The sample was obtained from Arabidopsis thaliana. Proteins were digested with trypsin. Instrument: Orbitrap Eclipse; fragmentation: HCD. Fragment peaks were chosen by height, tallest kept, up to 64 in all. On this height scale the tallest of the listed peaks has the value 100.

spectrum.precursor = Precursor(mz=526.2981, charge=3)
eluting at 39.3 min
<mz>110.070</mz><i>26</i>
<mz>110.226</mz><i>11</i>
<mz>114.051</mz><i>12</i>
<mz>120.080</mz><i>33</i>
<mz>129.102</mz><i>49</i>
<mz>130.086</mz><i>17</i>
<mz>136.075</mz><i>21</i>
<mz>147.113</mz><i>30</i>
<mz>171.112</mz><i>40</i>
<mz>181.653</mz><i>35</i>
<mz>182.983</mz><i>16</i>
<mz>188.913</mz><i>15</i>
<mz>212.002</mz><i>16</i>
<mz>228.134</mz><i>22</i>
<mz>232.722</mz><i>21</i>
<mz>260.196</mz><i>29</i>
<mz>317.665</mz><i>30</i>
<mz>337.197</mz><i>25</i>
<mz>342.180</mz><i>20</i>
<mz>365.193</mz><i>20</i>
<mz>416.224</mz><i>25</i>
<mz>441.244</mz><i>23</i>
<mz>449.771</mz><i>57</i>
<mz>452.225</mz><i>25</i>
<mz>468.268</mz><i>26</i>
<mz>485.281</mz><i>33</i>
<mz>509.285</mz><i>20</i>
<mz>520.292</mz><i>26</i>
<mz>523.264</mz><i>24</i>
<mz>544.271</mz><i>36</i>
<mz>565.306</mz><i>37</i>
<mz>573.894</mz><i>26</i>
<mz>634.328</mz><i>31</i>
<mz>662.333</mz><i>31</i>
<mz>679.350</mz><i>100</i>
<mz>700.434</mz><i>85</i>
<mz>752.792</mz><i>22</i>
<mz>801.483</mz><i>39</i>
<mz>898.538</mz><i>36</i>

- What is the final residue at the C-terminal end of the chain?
  K = lysine.

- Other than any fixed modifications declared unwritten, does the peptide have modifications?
  None to report.

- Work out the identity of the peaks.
  110.070 immonium H
129.102 a2
130.086 y1-NH3
147.113 y1
171.112 int VA
228.134 b3
260.196 y2
337.197 a4
342.180 int NNL
365.193 b4
441.244 int NNLV
449.771 y8^2
452.225 b5
520.292 precursor-H2O^3
544.271 b11-H2O^2
565.306 b6
679.350 b7
700.434 y6
801.483 y7
898.538 y8

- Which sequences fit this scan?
  1) GVAHSLNPTNNLVLK (confidence 99%)